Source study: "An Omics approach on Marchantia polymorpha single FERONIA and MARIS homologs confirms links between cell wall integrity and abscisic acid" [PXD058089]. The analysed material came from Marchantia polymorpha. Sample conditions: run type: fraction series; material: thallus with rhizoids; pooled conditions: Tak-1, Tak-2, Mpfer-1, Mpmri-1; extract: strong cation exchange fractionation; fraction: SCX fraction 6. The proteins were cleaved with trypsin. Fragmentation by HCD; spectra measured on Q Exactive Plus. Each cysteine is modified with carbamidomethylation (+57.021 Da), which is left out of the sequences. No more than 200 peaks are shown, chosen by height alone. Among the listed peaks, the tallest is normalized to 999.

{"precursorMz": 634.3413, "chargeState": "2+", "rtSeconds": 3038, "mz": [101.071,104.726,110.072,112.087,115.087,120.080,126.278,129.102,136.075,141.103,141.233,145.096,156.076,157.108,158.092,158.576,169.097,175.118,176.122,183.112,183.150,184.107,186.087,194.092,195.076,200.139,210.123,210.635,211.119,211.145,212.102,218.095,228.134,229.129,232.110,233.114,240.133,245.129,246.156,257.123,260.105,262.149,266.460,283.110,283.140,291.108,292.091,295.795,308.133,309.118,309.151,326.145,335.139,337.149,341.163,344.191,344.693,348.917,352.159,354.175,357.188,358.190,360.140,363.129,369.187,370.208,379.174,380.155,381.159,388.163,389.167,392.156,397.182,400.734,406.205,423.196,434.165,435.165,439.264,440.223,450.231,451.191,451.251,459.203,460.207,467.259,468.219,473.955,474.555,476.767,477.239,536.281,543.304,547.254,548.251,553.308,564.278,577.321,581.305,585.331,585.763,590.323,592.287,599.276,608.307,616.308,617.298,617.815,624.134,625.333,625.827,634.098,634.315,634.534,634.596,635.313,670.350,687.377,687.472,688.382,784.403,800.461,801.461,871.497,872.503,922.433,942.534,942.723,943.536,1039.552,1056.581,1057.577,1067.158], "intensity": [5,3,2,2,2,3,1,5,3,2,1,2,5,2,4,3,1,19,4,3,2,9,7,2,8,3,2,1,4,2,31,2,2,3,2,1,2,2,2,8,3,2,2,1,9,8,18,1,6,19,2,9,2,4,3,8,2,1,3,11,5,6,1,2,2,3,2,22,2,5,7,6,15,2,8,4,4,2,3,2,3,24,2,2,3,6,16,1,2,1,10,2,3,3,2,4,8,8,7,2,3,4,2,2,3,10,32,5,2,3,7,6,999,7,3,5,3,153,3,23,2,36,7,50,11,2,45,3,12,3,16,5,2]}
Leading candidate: NPNAALPLAGSSR
Estimated probability: 99%
Error: -0.0 ppm
Precursor neutral mass: 1266.668 Da
Stretches of unproven order: G10-S11
Peaks accounted for: 112.087 = Imm-R-17, 157.108 = y1-18, 158.092 = y1-17, 175.118 = y1, 176.122 = y1 isotope, 183.150 = internal LP-28, 184.107 = a2, 186.087 = internal NA, 194.092 = b2-18, 195.076 = b2-17, 211.145 = internal LP, 212.102 = b2, 257.123 = internal NAA, 262.149 = y2, 283.140 = internal PNA, 308.133 = b3-18, 309.118 = b3-17, 326.145 = b3, 344.191 = y7(2+), 344.693 = y7(2+) isotope, 354.175 = internal PNAA, 369.187 = a4, 370.208 = internal NAAL, 379.174 = b4-18, 380.155 = b4-17, 381.159 = b4-17 isotope, 397.182 = b4, 400.734 = y8(2+), 406.205 = y4, 440.223 = a5, 451.191 = b5-17, 467.259 = internal PNAAL, 468.219 = b5, 477.239 = y5, 553.308 = a6, 564.278 = b6-17, 577.321 = y12(2+), 581.305 = b6, 590.323 = y6, 625.333 = parent-18(2+), 625.827 = parent-17(2+), 670.350 = y7-17, 687.377 = y7, 688.382 = y7 isotope, 800.461 = y8, 801.461 = y8 isotope, 871.497 = y9, 872.503 = y9 isotope, 942.534 = y10, 943.536 = y10 isotope, 1039.552 = y11-17, 1056.581 = y11, 1057.577 = y11 isotope